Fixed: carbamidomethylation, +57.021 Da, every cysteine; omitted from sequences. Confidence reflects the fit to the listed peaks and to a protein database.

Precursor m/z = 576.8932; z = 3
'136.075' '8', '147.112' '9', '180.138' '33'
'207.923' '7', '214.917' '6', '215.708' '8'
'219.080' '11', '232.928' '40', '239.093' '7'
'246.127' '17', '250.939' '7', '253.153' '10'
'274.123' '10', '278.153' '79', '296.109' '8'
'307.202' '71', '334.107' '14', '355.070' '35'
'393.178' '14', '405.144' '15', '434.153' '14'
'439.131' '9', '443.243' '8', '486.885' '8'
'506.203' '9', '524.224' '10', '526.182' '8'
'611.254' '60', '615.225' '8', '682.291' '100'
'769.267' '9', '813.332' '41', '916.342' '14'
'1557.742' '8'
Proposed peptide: CLCYDGFMASMDMK
Match confidence: 99%
Backbone bonds with an ion: 10 of 13 | Species: Homo sapiens | Precursor neutral mass: 1727.658 Da | Residues whose order the peaks leave open: C1-L2, Y4-G6
Annotated peaks:
* 136.075 = Imm-Y
* 147.112 = y1
* 219.080 = int SM
* 246.127 = a2
* 274.123 = b2
* 278.153 = y2
* 334.107 = int SMD
* 393.178 = y3
* 405.144 = int ASMD
* 434.153 = b3
* 439.131 = int CYD
* 524.224 = y4
* 611.254 = y5
* 682.291 = y6
* 769.267 = b6
* 813.332 = y7
* 916.342 = b7

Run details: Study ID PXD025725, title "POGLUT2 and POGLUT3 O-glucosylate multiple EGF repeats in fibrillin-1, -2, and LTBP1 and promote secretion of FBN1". Taxonomy: Homo sapiens. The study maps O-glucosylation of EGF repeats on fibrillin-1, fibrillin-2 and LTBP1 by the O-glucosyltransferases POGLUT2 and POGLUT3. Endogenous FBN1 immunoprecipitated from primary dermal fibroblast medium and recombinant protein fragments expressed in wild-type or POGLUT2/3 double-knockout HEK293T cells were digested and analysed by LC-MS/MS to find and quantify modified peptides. The sample: strain: HEK293T; material: recombinant protein purified from conditioned medium; genotype: wild type; protein: FBN2 N-terminal fragment. For digestion, trypsin was used. Precursors were fragmented using HCD; instrument: Q Exactive.